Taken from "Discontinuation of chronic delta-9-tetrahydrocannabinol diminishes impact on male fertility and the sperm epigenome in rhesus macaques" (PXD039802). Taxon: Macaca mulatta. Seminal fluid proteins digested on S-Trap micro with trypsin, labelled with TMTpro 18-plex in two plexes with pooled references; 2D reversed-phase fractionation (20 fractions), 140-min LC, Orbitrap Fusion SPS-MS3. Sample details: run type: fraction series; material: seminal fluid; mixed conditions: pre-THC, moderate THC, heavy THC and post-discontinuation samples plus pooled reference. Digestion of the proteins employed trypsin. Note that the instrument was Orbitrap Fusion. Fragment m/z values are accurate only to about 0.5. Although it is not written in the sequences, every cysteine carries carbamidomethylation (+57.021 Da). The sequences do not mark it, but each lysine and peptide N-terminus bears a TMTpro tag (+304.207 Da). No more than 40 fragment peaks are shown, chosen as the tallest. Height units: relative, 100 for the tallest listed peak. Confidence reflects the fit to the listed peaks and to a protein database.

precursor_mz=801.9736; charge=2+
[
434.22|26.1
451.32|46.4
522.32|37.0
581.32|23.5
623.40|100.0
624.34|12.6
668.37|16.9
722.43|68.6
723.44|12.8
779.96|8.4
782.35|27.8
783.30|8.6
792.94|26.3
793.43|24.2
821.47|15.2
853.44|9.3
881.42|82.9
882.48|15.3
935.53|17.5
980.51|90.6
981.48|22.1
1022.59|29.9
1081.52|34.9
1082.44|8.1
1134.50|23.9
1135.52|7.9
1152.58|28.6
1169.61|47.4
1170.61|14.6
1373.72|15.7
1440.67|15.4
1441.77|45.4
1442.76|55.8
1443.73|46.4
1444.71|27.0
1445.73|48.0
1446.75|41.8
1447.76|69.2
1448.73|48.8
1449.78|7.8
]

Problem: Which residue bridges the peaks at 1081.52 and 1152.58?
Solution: Taking the difference yields 71.06, in agreement with alanine (A), residue mass 71.04.

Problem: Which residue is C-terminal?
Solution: Lysine [K].

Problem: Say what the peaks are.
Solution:
  434.22 b1
  451.32 y1
  522.32 y2
  581.32 b2
  623.40 y3
  624.34 y3+i
  668.37 b3
  722.43 y4
  723.44 y4+i
  782.35 b4
  783.30 b4+i
  792.94 prec-18^2
  821.47 y5
  853.44 a5
  881.42 b5
  882.48 b5+i
  935.53 y6
  980.51 b6
  981.48 b6+i
  1022.59 y7
  1081.52 b7
  1082.44 b7+i
  1134.50 b8-18
  1152.58 b8
  1169.61 y8
  1170.61 y8+i

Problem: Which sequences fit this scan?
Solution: EFSNVVTAK
ID confidence: high
Other possibilities: none

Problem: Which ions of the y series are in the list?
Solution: y1, y2, y3, y4, y5, y6, y7 and y8.

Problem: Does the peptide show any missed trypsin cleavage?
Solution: The peptide contains none.

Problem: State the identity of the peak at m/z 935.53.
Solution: m/z 935.53 = y6; the last 6 residues (NVVTAK), charge 1+.

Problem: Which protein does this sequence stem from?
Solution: Neuroserpin (SERPINI1, F6V360), residues 92 to 100.